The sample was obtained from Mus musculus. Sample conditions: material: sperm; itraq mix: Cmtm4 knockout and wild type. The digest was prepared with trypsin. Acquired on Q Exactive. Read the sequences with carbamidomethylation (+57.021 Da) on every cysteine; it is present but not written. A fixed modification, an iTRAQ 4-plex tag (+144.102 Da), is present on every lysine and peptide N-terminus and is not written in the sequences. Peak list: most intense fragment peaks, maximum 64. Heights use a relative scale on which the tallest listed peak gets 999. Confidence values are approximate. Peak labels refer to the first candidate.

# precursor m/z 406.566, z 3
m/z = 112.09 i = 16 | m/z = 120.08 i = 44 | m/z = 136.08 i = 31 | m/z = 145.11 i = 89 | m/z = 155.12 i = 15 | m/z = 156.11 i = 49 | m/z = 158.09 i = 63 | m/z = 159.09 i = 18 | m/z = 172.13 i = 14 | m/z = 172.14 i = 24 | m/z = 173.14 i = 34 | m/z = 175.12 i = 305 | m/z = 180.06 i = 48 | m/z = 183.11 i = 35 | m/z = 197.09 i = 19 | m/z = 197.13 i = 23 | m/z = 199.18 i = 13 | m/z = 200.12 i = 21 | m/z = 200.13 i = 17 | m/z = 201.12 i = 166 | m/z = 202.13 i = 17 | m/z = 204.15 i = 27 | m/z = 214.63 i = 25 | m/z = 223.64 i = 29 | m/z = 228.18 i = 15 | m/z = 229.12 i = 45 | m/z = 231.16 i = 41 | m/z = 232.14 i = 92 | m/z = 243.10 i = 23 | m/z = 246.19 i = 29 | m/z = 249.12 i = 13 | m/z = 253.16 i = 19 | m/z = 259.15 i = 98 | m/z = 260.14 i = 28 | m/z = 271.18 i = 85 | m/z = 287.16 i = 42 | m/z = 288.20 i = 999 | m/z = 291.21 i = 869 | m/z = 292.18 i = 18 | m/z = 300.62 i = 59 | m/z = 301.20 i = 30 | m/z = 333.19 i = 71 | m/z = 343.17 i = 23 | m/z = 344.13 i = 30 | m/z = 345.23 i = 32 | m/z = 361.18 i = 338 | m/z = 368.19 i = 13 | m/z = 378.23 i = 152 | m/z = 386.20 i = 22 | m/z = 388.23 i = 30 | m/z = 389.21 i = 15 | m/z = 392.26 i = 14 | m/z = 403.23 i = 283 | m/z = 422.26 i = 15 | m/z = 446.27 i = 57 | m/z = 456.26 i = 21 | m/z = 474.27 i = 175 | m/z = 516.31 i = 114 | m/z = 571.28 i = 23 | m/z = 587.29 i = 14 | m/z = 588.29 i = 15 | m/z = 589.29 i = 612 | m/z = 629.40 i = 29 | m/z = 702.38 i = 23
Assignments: 112.09 R-NH3 immonium, 145.11 cleaved tag, 158.09 y1-NH3, 175.12 y1, 201.12 internal LD-CO, 204.15 a1, 229.12 internal LD, 232.14 b1, 271.18 y2-NH3, 288.20 y2, 333.19 a2, 343.17 b2-H2O, 361.18 b2, 386.20 y3-NH3, 403.23 y3, 446.27 a3, 456.26 b3-H2O, 474.27 b3, 516.31 y4, 571.28 b4-H2O, 589.29 b4, 629.40 y5, 702.38 b5
Proposed peptide: SELDLLDIR (50%) or SEIDLLDIR (50%)